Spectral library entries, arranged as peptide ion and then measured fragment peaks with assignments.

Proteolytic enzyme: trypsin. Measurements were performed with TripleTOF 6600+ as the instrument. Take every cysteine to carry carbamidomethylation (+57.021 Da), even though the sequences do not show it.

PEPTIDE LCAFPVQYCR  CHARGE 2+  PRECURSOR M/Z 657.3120
#1 peak 1489.7614 2
#2 peak 1488.7281 2
#3 peak 1458.7590 2
#4 peak 1452.7943 2
#5 peak 1424.7438 2
#6 peak 1289.6775 2
#7 peak 1200.6820 4
#8 peak 1200.5084 4 = y9
#9 peak 1129.6493 8
#10 peak 1058.5978 6
#11 peak 1041.5121 26
#12 peak 1040.4905 38 = y8
#13 peak 993.5070 4
#14 peak 970.4829 8
#15 peak 969.4603 24 = y7
#16 peak 969.4570 6
#17 peak 948.4899 4
#18 peak 945.4939 22
#19 peak 911.5361 4
#20 peak 909.4276 4
#21 peak 823.5718 4
#22 peak 822.3936 100 = y6
#23 peak 822.3694 5
#24 peak 816.4503 22
#25 peak 791.4347 6
#26 peak 782.3396 6
#27 peak 729.4197 10
#28 peak 725.3536 8 = y5
#29 peak 626.2620 6 = y4
#30 peak 607.2758 6
#31 peak 601.2634 6
#32 peak 598.2821 6
#33 peak 492.2260 16 = b4
#34 peak 464.2351 14 = a4
#35 peak 412.1928 2
#36 peak 403.2280 10
#37 peak 401.2166 4
#38 peak 385.2134 6
#39 peak 379.1441 8 = int. CAF
#40 peak 374.2217 4
#41 peak 345.1587 45 = b3
#42 peak 274.1230 20 = b2
#43 peak 257.0941 10
#44 peak 256.1667 22
#45 peak 254.1538 24
#46 peak 246.1327 4
#47 peak 201.1228 6
#48 peak 185.1277 14
#49 peak 183.1132 4
#50 peak 175.1141 4
#51 peak 132.1204 4
#52 peak 131.1189 12
#53 peak 129.1063 6
Assignment confidence: 0.99